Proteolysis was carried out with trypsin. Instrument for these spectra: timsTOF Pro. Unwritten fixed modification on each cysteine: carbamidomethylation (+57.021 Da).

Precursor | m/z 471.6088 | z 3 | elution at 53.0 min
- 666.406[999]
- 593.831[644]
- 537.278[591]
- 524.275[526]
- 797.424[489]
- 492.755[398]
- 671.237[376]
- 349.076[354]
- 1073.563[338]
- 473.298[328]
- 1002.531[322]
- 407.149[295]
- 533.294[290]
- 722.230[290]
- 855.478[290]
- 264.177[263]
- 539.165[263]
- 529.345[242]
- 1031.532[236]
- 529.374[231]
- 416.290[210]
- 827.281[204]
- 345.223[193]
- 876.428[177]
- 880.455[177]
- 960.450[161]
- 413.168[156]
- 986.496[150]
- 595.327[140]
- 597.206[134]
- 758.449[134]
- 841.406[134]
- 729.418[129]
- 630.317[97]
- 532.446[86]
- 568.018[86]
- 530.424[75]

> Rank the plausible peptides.
1) IILAEDNDILRK, 99%

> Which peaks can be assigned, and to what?
  416.290 y3
  529.374 y4
  758.449 y6
  1002.531 y8
  1073.563 y9
  537.278 y9++
  593.831 y10++
  855.478 y7-H2O
  492.755 y8-H2O++

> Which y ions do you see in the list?
y3, y4, y6, y8, y9 and y10.

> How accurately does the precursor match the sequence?
theoretical_mz=471.6084; error=+0.8 ppm.

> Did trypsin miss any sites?
Number missed: 1, directly after R11.